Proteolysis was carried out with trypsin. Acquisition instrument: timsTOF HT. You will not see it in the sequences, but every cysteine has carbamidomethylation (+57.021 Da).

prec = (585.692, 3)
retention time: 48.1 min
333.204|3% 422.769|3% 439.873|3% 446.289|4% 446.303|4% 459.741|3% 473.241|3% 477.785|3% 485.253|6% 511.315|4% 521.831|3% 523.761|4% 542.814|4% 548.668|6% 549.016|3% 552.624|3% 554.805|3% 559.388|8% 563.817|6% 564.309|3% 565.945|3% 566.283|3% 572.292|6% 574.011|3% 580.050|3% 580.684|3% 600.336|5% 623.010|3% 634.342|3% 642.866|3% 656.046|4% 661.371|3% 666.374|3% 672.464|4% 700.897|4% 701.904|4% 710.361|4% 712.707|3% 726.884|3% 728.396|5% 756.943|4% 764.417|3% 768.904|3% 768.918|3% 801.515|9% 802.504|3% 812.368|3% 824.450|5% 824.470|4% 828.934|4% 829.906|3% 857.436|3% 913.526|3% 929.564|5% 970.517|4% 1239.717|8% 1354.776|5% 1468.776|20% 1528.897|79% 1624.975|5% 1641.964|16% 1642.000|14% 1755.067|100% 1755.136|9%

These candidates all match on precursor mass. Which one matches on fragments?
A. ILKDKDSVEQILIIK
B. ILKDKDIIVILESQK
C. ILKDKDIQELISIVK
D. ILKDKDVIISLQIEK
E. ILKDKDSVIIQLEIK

ILKDKDIQELISIVK, candidate C.

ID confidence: almost certain
Peak labels: 446.30 (y4), 477.79 (b8++), 521.83 (y9++), 559.39 (y5), 672.46 (y6), 700.90 (y12++), 801.52 (y7), 929.56 (y8), 1528.90 (y13), 1624.98 (y14-NH3), 1641.96 (y14), 1755.07 (precursor)